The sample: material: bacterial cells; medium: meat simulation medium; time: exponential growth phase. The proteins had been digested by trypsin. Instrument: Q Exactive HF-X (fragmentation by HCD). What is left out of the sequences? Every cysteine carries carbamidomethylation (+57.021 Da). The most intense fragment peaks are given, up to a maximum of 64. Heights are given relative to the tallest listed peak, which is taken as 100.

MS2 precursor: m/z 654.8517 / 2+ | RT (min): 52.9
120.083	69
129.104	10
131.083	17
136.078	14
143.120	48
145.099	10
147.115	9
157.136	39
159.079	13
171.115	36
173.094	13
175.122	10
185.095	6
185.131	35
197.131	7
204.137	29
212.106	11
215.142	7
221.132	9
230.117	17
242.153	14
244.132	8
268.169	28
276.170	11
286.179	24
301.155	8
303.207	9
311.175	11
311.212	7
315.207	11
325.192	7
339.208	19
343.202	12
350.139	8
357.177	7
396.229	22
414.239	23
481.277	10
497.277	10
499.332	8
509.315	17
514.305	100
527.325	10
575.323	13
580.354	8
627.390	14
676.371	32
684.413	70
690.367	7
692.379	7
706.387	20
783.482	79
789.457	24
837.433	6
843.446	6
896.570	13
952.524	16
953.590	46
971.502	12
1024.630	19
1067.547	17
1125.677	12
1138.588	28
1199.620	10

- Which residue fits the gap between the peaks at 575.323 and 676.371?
  The step is 101.048; threonine (T) has residue mass 101.048 and matches it.

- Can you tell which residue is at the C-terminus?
  R, arginine.

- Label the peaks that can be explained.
  175.122 y1 +R | 575.323 y5 | 676.371 y6 +T | 789.457 y7 +L | 952.524 y8 +Y | 1067.547 y9 +D | 1138.588 y10 +A | 171.115 b2 +AV | 242.153 b3 +A | 357.177 b4 +D | 143.120 a2 | 268.169 int. TAL-H2O | 286.179 int. TAL | 350.139 int. ADY | 136.078 Y immonium

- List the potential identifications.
  * AVADYLTTALN(+0.98)R (0.90)

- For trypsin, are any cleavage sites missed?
  There are none.

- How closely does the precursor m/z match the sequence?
  The error is +12.8 ppm, given a calculated m/z of 654.8433.

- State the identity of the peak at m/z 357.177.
  That's b4 at m/z 357.177, in other words the first 4 residues (AVAD), charge 1+.